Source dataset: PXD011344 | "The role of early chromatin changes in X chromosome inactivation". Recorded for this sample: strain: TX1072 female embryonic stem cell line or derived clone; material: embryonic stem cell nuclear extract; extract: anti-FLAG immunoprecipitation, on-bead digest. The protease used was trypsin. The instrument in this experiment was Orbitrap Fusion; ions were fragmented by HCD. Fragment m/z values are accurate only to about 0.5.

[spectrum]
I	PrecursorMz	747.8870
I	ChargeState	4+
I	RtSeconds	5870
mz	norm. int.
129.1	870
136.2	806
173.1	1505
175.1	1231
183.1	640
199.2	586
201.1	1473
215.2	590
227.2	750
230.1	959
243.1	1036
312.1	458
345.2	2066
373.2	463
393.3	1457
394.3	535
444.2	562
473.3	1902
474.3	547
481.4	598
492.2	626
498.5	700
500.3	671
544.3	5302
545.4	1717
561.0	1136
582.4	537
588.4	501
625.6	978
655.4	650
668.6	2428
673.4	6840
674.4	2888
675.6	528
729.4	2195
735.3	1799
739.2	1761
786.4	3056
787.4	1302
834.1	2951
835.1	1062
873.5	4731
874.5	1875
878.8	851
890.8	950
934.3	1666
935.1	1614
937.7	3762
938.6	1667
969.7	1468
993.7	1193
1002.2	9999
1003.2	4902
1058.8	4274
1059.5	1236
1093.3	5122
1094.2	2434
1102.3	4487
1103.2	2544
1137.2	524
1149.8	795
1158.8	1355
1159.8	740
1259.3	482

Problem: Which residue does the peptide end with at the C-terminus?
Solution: R, that is, arginine.

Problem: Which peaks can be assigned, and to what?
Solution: 129.1 b2++, 173.1 y3++, 175.1 y1+, 345.2 y3+, 473.3 y4+, 474.3 y4+ isotope, 500.3 b4+, 544.3 y5+, 545.4 y5+ isotope, 561.0 b9++, 625.6 b15+++, 655.4 y6-H2O+, 668.6 b16+++, 673.4 y6+, 674.4 y6+ isotope, 786.4 y7+, 787.4 y7+ isotope, 873.5 y8+, 874.5 y8+ isotope, 878.8 y15++, 937.7 b15++, 1002.2 b16++, 1058.8 b17++, 1093.3 b18-H2O++, 1102.3 b18++, 1149.8 b19-H2O++, 1158.8 b19++

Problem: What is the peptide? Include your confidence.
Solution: KKQDFDENDILRELEELSLEAQGIR
Posterior probability: 99%

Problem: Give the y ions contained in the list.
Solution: y1, y3, y4, y5, y6, y7, y8 and y15.

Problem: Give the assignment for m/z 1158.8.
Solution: The annotation at m/z 1158.8 is b19++, which stands for the first 19 residues (KKQDFDENDILRELEELSL), charge 2+.